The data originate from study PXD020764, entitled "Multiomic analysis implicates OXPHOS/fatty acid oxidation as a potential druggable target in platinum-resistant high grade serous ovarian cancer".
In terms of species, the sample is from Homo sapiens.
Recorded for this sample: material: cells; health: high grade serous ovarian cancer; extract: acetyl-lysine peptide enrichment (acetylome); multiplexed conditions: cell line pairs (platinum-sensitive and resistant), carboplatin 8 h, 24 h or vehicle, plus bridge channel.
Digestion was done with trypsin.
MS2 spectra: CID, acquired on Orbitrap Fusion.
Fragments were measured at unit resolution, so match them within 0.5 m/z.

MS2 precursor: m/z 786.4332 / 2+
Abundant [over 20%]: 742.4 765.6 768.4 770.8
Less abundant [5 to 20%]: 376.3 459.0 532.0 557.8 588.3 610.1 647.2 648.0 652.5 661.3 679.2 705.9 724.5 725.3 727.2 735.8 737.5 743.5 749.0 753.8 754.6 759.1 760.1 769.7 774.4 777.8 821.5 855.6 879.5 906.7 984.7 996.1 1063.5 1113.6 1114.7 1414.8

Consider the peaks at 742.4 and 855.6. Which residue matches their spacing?
Here the gap is 113.2, a match for leucine or isoleucine (L/I) with its residue mass of 113.1.

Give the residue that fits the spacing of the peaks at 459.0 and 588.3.
A gap of 129.3 fits glutamate (E), residue mass 129.0.

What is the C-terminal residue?
The residue is arginine (R).

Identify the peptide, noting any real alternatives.
[TMT6plex]-NDEELNK[Acetyl]LLGR
Match confidence: very strong, 99%
Other possibilities: none

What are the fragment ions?
742.4 -> y6, 777.8 -> precursor-H2O++, 459.0 -> b2, 1113.6 -> y9, 743.5 -> y6 isotope, 588.3 -> b3, 724.5 -> y6-H2O, 984.7 -> y8, 855.6 -> y7

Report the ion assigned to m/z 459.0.
The ion b2 accounts for m/z 459.0: the first 2 residues (ND), charge 1+.

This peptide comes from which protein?
Histone H2A type 1-B/E (H2AC4, P04908), residues 90 to 100; number of other genes with the same peptide: 2.

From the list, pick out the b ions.
b2 and b3.

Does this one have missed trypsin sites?
Zero.